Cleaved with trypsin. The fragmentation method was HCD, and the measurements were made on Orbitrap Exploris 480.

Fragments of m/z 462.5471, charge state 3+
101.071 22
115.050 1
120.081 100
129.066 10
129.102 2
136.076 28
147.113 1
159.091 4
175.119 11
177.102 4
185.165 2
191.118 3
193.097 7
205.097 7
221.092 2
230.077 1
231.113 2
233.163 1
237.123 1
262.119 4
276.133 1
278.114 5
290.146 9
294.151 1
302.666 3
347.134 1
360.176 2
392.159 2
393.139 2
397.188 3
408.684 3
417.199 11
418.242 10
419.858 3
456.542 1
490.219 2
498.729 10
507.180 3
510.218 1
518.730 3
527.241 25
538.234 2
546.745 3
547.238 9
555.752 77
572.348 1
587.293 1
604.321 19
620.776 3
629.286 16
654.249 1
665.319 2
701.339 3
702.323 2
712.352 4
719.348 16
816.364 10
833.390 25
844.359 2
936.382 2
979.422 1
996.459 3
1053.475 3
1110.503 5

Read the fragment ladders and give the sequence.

Precursor record: m/z 462.5471 | charge 3+ | neutral mass 1384.619 Da.

The y ions, taken from the C-terminus, build up from water plus a proton (19.018):
y1 175.119: +156.101 = R
y2 290.146: +115.027 = D
y3 418.242: +128.096 = K
y4 604.321: +186.079 = W
y5 719.348: +115.027 = D
y6 833.390: +114.042 = N
y7 996.459: +163.069 = Y
y8 1053.475: +57.016 = G
y9 1110.503: +57.028 = G
Last y -> MH+ (whole peptide): 275.12 = a gap that fits F + Q, or K + M(+15.99) (order open)

For the b series, read from the N-terminus and start from a proton (1.007):
b? 129.066: +128.059 = a gap that fits Q, or A + G (order open)
b? 276.133: +147.067 = F

Combined: <gap 128.059>FGGYNDWKDR. These steps give only the mass of each gap.

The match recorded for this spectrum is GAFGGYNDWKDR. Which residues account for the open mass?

GA accounts for the 128.059 gap (calc. 128.059).
Its calculated mass is 1384.616 Da, and the precursor gives 1384.619.

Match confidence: very strong, 99%
Peak labels: 101.071 -> a_2, 115.050 -> int. GG, 120.081 -> Imm-F, 129.066 -> b_2, 136.076 -> Imm-Y, 159.091 -> Imm-W, 175.119 -> y_1, 177.102 -> int. FG-CO, 193.097 -> int. GY-CO, 205.097 -> int. FG, 221.092 -> int. GY, 230.077 -> int. ND, 262.119 -> int. FGG, 276.133 -> b_3, 278.114 -> int. YN, 290.146 -> y_2, 294.151 -> y_4-NH3(2+), 302.666 -> y_4(2+), 360.176 -> y_5(2+), 392.159 -> int. GGYN, 393.139 -> int. YND, 408.684 -> y_6-NH3(2+), 417.199 -> y_6(2+), 418.242 -> y_3, 419.858 -> y_10(3+), 456.542 -> precursor-H2O(3+), 490.219 -> y_7-NH3(2+), 498.729 -> y_7(2+), 518.730 -> y_8-NH3(2+), 527.241 -> y_8(2+), 546.745 -> y_9-H2O(2+), 547.238 -> y_9-NH3(2+), 555.752 -> y_9(2+), 587.293 -> y_4-NH3, 604.321 -> y_4, 620.776 -> y_10-NH3(2+), 629.286 -> y_10(2+), 701.339 -> y_5-H2O, 702.323 -> y_5-NH3, 719.348 -> y_5, 816.364 -> y_6-NH3, 833.390 -> y_6, 979.422 -> y_7-NH3, 996.459 -> y_7, 1053.475 -> y_8, 1110.503 -> y_9